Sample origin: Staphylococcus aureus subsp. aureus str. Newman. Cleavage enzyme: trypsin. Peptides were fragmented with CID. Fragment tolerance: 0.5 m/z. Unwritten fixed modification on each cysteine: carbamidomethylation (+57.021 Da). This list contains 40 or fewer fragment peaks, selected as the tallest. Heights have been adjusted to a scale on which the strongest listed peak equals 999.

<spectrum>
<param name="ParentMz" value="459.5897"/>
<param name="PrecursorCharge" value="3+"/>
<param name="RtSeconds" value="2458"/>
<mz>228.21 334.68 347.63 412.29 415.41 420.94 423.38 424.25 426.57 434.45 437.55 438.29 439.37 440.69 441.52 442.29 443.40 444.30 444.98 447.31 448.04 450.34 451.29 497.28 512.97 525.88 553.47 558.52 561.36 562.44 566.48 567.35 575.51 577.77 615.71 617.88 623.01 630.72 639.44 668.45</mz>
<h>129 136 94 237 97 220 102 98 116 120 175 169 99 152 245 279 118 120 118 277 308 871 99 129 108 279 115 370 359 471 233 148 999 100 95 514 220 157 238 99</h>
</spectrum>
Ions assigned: -
Best candidate: unidentified
Measured neutral mass: 1375.747 Da